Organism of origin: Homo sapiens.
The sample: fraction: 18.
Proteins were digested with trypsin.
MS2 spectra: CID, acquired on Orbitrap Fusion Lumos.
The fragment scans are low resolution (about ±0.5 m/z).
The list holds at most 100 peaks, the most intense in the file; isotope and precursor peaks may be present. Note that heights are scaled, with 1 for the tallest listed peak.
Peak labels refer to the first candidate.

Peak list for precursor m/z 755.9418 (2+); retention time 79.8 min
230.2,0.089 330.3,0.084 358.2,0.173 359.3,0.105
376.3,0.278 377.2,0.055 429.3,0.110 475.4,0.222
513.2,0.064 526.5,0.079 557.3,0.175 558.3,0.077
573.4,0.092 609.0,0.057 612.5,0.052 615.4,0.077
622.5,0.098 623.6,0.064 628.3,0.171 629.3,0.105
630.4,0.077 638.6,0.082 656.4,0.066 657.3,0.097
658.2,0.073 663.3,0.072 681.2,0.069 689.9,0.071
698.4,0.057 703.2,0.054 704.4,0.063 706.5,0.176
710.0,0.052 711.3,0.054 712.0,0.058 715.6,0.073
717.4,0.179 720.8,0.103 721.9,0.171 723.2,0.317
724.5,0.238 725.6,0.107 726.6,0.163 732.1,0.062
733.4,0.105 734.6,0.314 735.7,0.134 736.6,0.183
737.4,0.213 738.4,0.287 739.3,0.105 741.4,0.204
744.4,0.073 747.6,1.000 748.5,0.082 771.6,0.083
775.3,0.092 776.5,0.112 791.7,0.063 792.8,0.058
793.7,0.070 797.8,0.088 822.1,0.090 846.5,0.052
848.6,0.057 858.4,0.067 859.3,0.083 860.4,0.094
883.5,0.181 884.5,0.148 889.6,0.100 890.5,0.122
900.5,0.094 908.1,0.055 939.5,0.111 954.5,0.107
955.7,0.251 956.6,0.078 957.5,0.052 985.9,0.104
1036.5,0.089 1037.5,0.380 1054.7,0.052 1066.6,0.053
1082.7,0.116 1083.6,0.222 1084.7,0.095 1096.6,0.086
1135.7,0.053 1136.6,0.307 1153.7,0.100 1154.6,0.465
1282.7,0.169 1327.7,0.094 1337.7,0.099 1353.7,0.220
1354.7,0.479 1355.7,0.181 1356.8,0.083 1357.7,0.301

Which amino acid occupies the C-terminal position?
Lysine, written K.

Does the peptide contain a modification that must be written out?
Yes. Reportable: a TMT 6/10/11-plex tag on the N-terminus and a TMT 6/10/11-plex tag on K9.

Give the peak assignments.
376.3 → y(1)
475.4 → y(2)
883.5 → y(5)
557.3 → b(3)
358.2 → b(1)
628.3 → b(4)
1082.7 → y(7)
429.3 → b(2)
954.5 → y(6)
889.6 → b(6)
1153.7 → y(8)
622.5 → y(3)
775.3 → b(5)
1036.5 → b(7)
330.3 → a(1)
558.3 → b(3) iso1
377.2 → y(1) iso1

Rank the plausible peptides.
[TMT6plex]-QAQAFNFVK[TMT6plex]
Chance of being right: 0.99